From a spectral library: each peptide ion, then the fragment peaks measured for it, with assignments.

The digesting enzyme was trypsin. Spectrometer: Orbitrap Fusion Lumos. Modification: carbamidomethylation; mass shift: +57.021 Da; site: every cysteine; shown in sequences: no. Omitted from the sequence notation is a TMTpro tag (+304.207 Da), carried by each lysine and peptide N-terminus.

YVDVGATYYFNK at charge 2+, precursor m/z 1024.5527
226.822 = 33
226.839 = 3
230.170 = 19
233.179 = 6
305.213 = 22 intact tag
388.288 = 17
419.734 = 2
440.282 = 22 a1
450.317 = 3
451.319 = 31 y1
467.275 = 4
468.277 = 60 b1
539.351 = 7 a2
548.335 = 4 y2-17
551.292 = 2
565.362 = 38 y2
567.346 = 31 b2
610.389 = 2
646.325 = 2
681.370 = 6
682.372 = 100 b3
712.430 = 37 y3
745.432 = 3
753.445 = 8 a4
780.442 = 2
781.440 = 38 b4
838.463 = 25 b5
875.493 = 34 y4
881.509 = 6 a6
909.499 = 29 b6
963.457 = 2
966.528 = 2
982.548 = 2 a7
992.535 = 14 b7-18
1002.033 = 2
1010.547 = 23 b7
1015.549 = 7 precursor-18(2+)
1038.559 = 17 y5
1107.531 = 2
1129.585 = 2
1139.607 = 19 y6
1145.612 = 7 a8
1155.600 = 15 b8-18
1173.610 = 14 b8
1205.592 = 4
1210.641 = 9 y7
1250.627 = 3 y8-17
1267.662 = 27 y8
1308.675 = 4 a9
1336.671 = 20 b9
1349.699 = 3 y9-17
1366.733 = 18 y9
1481.760 = 13 y10
1483.738 = 11 b10
1484.723 = 2
1580.822 = 10 y11
1597.781 = 9 b11
1725.824 = 2
1743.897 = 6
1873.949 = 4
1875.947 = 5
1886.963 = 26
1890.973 = 15
1892.976 = 27
Reliability: almost certain, 99%

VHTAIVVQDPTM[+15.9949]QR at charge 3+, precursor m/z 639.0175
213.160 = 2 int(IV)
226.815 = 11
226.831 = 6
230.170 = 2
244.092 = 3 int(QD)
257.176 = 3
271.174 = 18 b2(2+)
286.176 = 2 int(TAI)
298.695 = 8
299.685 = 14
312.693 = 45 b3-18(2+)
321.698 = 43 b3(2+)
334.214 = 12
335.203 = 25
343.219 = 8
348.211 = 59 b4-18(2+)
357.216 = 100 b4(2+)
390.756 = 10
399.761 = 28
404.283 = 18 b1
404.753 = 10 b5-18(2+)
413.259 = 4
413.758 = 50 b5(2+)
444.220 = 4
449.295 = 5
451.319 = 4
463.293 = 14 b6(2+)
512.827 = 2 b7(2+)
513.347 = 3 a2
532.815 = 2
541.340 = 10 b2
567.289 = 2
567.837 = 2
568.335 = 6
584.314 = 63 y5-64
598.355 = 2
603.852 = 9
606.851 = 4
642.389 = 6 b3
648.312 = 42 y5
699.339 = 8 y6-64
712.424 = 2
713.427 = 12 b4
742.348 = 3
763.339 = 8 y6
810.374 = 5
826.510 = 7 b5
827.400 = 15 y7-64
874.375 = 3 y7-17
879.506 = 2
891.397 = 11 y7
925.578 = 5 b6
926.466 = 21 y8-64
990.468 = 11 y8
1008.511 = 2
1025.536 = 12 y9-64
1089.532 = 7 y9
1115.604 = 3
1116.588 = 4
1119.611 = 3
1121.616 = 4
1138.617 = 4 y10-64
1202.618 = 2 y10
1209.655 = 2 y11-64
Reliability: almost certain, 99%